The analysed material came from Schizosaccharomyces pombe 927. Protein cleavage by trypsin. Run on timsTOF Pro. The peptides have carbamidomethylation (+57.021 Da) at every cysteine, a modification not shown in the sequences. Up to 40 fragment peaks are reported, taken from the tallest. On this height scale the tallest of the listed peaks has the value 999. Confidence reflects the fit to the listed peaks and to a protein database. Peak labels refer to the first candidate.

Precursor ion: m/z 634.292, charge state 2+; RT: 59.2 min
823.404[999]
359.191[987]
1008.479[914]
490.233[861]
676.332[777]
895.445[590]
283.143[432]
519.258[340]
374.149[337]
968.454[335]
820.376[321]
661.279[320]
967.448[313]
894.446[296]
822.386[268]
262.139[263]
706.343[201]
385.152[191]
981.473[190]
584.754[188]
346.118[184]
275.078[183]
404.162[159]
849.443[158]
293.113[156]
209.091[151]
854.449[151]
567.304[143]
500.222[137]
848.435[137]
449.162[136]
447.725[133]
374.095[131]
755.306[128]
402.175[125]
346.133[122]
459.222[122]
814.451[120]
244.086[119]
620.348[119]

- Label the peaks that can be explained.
  262.139,y2 +DK
359.191,y3 +P
490.233,y4 +M
676.332,y6 +SV
823.404,y7 +F
894.446,y8 +A
447.725,y8++
1008.479,y9 +N
584.754,y10++ +C
374.149,b3 +VCN
661.279,b6-H2O
275.078,internal CN
346.118,internal CNA

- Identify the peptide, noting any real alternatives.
  1) VCNAFSVMPDK [0.99]

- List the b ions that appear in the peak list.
  b3.

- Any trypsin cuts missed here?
  No, none.

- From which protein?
  BAG family molecular chaperone regulator 1B (bag102, O59739), residues 72 to 82.

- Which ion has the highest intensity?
  That peak, m/z 823.404, is y7: the last 7 residues (FSVMPDK), charge 1+.